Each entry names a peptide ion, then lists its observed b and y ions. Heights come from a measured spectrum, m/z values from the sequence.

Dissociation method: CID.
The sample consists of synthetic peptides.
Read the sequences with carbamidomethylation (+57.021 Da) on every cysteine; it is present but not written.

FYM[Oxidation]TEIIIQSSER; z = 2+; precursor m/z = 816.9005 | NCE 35
304.162=0.070 (y2)
311.139=0.020 (b2)
360.188=0.020 (y6(2+))
391.194=0.190 (y3)
458.174=0.120 (b3)
473.272=0.010 (y8(2+))
478.226=0.560 (y4)
559.222=0.050 (b4)
588.317=0.090 (y10(2+))
606.284=0.750 (y5)
661.835=0.160 (y11(2+))
688.265=0.390 (b5)
719.368=1.000 (y6)
743.366=0.080 (y12(2+))
801.349=0.480 (b6)
832.452=1.000 (y7)
914.433=0.650 (b7)
945.536=0.920 (y8)
1027.517=0.570 (b8)
1074.579=0.150 (y9)
1155.575=0.320 (b9)
1175.627=0.360 (y10)
1242.608=0.200 (b10)
1322.662=0.080 (y11)
1329.640=0.050 (b11)
1458.682=0.020 (b12)
1485.725=0.010 (y12)

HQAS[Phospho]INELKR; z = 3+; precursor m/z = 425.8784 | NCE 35
169.085=0.030 (b3(2+))
175.119=0.350 (y1)
208.653=0.290 (y3(2+))
252.584=0.050 (b4(2+))
266.125=0.270 (b2)
273.174=0.060 (y4(2+))
303.214=0.220 (y2)
309.126=0.110 (b5(2+))
330.195=0.370 (y5(2+))
337.162=0.080 (b3)
366.147=0.070 (b6(2+))
386.737=0.470 (y6(2+))
416.298=1.000 (y3)
430.669=0.030 (b7(2+))
470.237=0.070 (y7(2+))
487.211=0.710 (b8(2+))
504.160=0.100 (b4)
505.755=0.150 (y8(2+))
545.341=0.500 (y4)
551.258=0.100 (b9(2+))
569.784=0.040 (y9(2+))
617.244=0.040 (b5)
659.383=0.070 (y5)
731.287=0.030 (b6)
772.468=0.010 (y6)
860.330=0.030 (b7)

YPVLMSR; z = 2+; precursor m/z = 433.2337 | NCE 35
261.123=0.200 (b2)
262.151=0.030 (y2)
303.176=0.040 (y5(2+))
351.702=1.000 (y6(2+))
360.192=0.160 (b3)
393.191=0.300 (y3)
473.276=0.070 (b4)
506.276=0.540 (y4)
605.344=0.600 (y5)
702.397=0.110 (y6)

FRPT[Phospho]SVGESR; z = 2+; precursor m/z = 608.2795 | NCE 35
175.119=0.020 (y1)
262.151=0.560 (y2)
304.177=0.480 (b2)
384.676=0.010 (b6(2+))
391.194=0.030 (y3)
401.230=0.010 (b3)
408.168=0.020 (y7(2+))
448.215=0.200 (y4)
456.695=0.030 (y8(2+))
477.708=0.010 (b8(2+))
521.224=0.030 (b9(2+))
534.745=0.080 (y9(2+))
547.283=0.140 (y5)
582.244=0.120 (b4)
634.315=1.000 (y6)
669.276=0.040 (b5)
768.344=0.060 (b6)
815.329=0.230 (y7)
825.365=0.030 (b7)
912.382=0.430 (y8)
954.408=0.350 (b8)
1041.440=0.010 (b9)
1068.483=0.010 (y9)

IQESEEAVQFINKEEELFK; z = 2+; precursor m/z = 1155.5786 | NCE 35
371.193=0.040 (b3)
407.265=0.120 (y3)
458.225=0.030 (b4)
536.308=0.150 (y4)
575.311=0.030 (y9(2+))
587.267=0.060 (b5)
648.845=0.020 (y10(2+))
665.350=0.200 (y5)
716.310=0.080 (b6)
758.886=0.080 (b13(2+))
762.409=0.030 (y12(2+))
787.347=0.190 (b7)
794.393=0.260 (y6)
797.927=0.080 (y13(2+))
823.407=0.050 (b14(2+))
862.449=0.170 (y14(2+))
886.415=0.300 (b8)
887.928=0.090 (b15(2+))
922.488=0.260 (y7)
926.970=0.150 (y15(2+))
952.450=0.150 (b16(2+))
970.486=0.470 (y16(2+))
1008.992=0.100 (b17(2+))
1014.474=0.170 (b9)
1035.007=0.300 (y17(2+))
1036.531=0.850 (y8)
1082.526=0.140 (b18(2+))
1099.037=0.090 (y18(2+))
1161.542=0.100 (b10)
1274.626=0.150 (b11)
1296.683=1.000 (y10)
1388.669=0.060 (b12)
1424.742=0.990 (y11)
1516.764=0.040 (b13)
1523.810=0.610 (y12)
1594.848=0.520 (y13)
1645.807=0.180 (b14)
1723.890=0.190 (y14)
1774.849=0.190 (b15)
1852.933=0.040 (y15)
1903.892=0.190 (b16)
1939.965=0.060 (y16)

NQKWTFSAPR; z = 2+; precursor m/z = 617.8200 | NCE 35
243.109=0.150 (b2)
272.172=0.070 (y2)
343.209=0.080 (y3)
371.204=0.070 (b3)
430.241=0.120 (y4)
496.769=0.310 (y8(2+))
557.283=0.210 (b4)
560.799=0.070 (y9(2+))
577.309=0.160 (y5)
658.331=0.040 (b5)
678.357=0.480 (y6)
805.399=0.040 (b6)
864.436=1.000 (y7)
892.431=0.030 (b7)
963.468=0.040 (b8)
992.531=0.310 (y8)

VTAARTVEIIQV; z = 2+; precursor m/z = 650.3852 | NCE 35
246.145=0.250 (y2)
359.229=0.200 (y3)
414.732=0.010 (b8(2+))
471.274=0.270 (b9(2+))
472.313=0.060 (y4)
499.299=0.020 (b5)
514.809=0.010 (y9(2+))
527.816=0.480 (b10(2+))
550.327=0.090 (y10(2+))
591.846=1.000 (b11(2+))
600.346=0.030 (b6)
601.356=0.100 (y5)
699.415=0.140 (b7)
700.424=0.050 (y6)
801.472=0.010 (y7)
828.457=0.170 (b8)
941.541=0.680 (b9)
1054.625=0.760 (b10)

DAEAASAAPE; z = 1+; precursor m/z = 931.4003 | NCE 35
545.220=0.020 (b6)
616.257=0.100 (b7)
687.294=1.000 (b8)
784.347=0.040 (b9)